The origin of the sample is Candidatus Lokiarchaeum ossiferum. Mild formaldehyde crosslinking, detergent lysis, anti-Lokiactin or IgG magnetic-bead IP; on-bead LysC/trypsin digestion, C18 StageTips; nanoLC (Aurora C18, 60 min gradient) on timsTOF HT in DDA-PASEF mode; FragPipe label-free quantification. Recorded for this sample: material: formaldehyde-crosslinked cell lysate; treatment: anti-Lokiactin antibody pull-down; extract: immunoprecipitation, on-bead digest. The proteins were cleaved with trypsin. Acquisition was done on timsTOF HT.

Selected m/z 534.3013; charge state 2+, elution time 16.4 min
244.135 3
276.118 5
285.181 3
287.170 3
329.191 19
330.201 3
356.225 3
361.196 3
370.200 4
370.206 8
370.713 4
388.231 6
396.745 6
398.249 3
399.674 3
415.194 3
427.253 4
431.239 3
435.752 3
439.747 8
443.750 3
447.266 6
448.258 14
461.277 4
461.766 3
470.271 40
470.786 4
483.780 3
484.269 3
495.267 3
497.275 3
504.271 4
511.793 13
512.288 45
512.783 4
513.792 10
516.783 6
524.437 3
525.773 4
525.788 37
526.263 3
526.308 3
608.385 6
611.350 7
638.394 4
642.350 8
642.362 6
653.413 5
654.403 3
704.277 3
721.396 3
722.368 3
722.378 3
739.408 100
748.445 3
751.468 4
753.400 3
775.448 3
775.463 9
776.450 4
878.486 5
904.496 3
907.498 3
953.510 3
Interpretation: TARPPLREQ (99%)
Modifications: none
Theoretical neutral mass: 1066.5883 Da
Explained intensity: 47%
Bonds covered: 5 of 8
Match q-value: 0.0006
Precursor neutral mass: 1066.588 Da
Termini: one end was not made by the enzyme
Residues whose order the peaks leave open: P5-R7, E8-Q9
Fragment annotation:
244.135 3 n/a
276.118 5 y2
285.181 3 n/a
287.170 3 n/a
329.191 19 b3
330.201 3 n/a
356.225 3 n/a
361.196 3 n/a
370.200 4 n/a
370.206 8 y6^2+
370.713 4 n/a
388.231 6 b7-NH3^2+
396.745 6 b7^2+
398.249 3 n/a
399.674 3 n/a
415.194 3 y3-NH3
427.253 4 n/a
431.239 3 n/a
435.752 3 n/a
439.747 8 y7-NH3^2+
443.750 3 n/a
447.266 6 n/a
448.258 14 y7^2+
461.277 4 n/a
461.766 3 n/a
470.271 40 n/a
470.786 4 n/a
483.780 3 y8^2+
484.269 3 n/a
495.267 3 n/a
497.275 3 n/a
504.271 4 n/a
511.793 13 n/a
512.288 45 n/a
512.783 4 n/a
513.792 10 n/a
516.783 6 n/a
524.437 3 n/a
525.773 4 n/a
525.788 37 prec-NH3^2+
526.263 3 n/a
526.308 3 n/a
608.385 6 n/a
611.350 7 n/a
638.394 4 n/a
642.350 8 n/a
642.362 6 y5
653.413 5 n/a
654.403 3 n/a
704.277 3 n/a
721.396 3 y6-H2O
722.368 3 n/a
722.378 3 y6-NH3
739.408 100 y6
748.445 3 n/a
751.468 4 n/a
753.400 3 n/a
775.448 3 n/a
775.463 9 b7-NH3
776.450 4 n/a
878.486 5 y7-NH3
904.496 3 b8-NH3
907.498 3 n/a
953.510 3 n/a